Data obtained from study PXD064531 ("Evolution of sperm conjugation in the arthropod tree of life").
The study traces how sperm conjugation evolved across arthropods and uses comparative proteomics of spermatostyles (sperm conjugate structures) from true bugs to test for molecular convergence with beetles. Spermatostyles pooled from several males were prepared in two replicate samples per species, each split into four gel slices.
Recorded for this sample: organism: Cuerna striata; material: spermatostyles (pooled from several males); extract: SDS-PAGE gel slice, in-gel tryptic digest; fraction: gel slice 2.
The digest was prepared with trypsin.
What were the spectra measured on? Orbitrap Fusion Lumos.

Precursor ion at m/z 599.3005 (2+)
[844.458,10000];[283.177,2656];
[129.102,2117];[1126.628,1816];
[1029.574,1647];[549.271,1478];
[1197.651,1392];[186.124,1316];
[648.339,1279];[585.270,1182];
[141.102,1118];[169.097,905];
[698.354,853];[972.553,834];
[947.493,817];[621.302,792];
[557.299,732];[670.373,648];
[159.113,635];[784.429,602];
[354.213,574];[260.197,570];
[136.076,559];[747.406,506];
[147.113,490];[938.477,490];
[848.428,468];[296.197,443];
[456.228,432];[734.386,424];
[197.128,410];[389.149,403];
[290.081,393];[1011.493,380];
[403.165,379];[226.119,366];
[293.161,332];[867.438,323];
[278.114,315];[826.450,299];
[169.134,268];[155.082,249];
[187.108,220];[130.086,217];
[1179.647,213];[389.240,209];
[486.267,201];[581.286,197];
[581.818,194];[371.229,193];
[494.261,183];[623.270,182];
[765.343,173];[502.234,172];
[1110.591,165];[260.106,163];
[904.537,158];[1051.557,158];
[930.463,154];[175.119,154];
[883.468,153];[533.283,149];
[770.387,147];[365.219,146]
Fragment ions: 175.12 y1 | 621.30 y5 | 734.39 y6 | 848.43 y7 | 1011.49 y8 | 187.11 b2 | 648.34 b6 | 747.41 b7 | 486.27 y4-CH4SO | 784.43 y7-CH4SO | 947.49 y8-CH4SO | 169.10 b2-H2O | 159.11 a2 | 136.08 imm(Y)
Putative peptide: SVYNLAVM(ox)ER
P(correct): 0.90
Lower-ranked matches: none found
PTMs: oxidation on M8
Error: +0.4 ppm
Matched intensity: 17%
Backbone bonds with an ion: 7 of 9
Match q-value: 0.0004
Protein match: Amine oxidase domain-containing protein (g.28406, A0A1B6GBZ3)
Position in protein: 145-154
Stretches of unproven order: S1-V2, M8-E9